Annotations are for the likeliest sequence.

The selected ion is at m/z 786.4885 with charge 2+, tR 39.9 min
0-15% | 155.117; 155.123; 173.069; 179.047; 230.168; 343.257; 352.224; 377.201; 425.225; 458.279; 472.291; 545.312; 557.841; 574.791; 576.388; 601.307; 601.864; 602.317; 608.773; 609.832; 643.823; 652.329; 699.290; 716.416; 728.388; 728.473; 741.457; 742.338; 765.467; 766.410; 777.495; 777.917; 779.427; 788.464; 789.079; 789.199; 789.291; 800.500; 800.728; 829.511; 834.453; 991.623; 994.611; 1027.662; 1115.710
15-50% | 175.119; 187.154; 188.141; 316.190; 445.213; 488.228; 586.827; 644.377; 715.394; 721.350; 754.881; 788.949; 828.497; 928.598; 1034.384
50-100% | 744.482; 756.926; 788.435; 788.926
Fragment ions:
- cleaved tag, 230.168
- b2, 458.279
- b3, 545.312
- y3, 576.388
- b4, 644.377
- y5, 744.482
- a6, 800.500
- b6, 828.497
- y7, 928.598
- y8, 1027.662
Possible identities:
1) (+229.16)-VESVAIPASIK(+229.16), probability 99%
Share of listed intensity explained: 22%; Backbone bonds with an ion: 5 of 10; Source protein: GST N-terminal domain-containing protein (HaLaN_14046, A0A699Z4B8); Precursor neutral mass: 1570.962 Da; Residues whose order the peaks leave open: V1-E2, A5-I6, P7-A8, S9-K11

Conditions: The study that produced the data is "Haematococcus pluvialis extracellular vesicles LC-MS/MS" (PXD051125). The sample: organism: Haematococcus pluvialis; material: extracellular vesicles from culture medium; treatment: high light (350 µmol/m2/s) and sodium acetate (45 mM) stress; extract: exosome protein extraction kit, tryptic peptides; method: TMT labelling, HPLC fractionation, LC-MS/MS. The enzyme used for digestion was trypsin.